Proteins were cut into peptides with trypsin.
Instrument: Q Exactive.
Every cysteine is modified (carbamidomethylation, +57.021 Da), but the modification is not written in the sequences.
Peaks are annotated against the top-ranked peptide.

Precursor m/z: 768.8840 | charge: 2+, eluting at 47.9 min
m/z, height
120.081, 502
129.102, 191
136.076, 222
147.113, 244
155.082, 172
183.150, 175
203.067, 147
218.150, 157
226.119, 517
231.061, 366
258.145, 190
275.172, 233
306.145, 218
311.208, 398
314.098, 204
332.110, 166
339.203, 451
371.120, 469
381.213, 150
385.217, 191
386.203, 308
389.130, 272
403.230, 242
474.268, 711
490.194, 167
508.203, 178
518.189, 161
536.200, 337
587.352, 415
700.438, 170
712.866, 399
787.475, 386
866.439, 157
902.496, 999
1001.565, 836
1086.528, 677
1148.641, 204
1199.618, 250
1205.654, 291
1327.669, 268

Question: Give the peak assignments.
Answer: 147.113 -> y1 +K, 275.172 -> y2 +Q, 403.230 -> y3 +Q, 474.268 -> y4 +A, 587.352 -> y5 +L, 700.438 -> y6 +L, 787.475 -> y7 +S, 902.496 -> y8 +D, 1001.565 -> y9 +V, 1148.641 -> y10 +F, 1205.654 -> y11 +G, 231.061 -> b2 +DD, 332.110 -> b3 +T, 389.130 -> b4 +G, 536.200 -> b5 +F, 129.102 -> y1-18, 258.145 -> y2-17, 385.217 -> y3-18, 386.203 -> y3-17, 314.098 -> b3-18, 371.120 -> b4-18, 518.189 -> b5-18, 203.067 -> a2, 508.203 -> a5, 306.145 -> int TGF, 120.081 -> imm(F)

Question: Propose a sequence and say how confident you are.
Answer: DDTGFVDSLLAQQK
ID confidence: 99%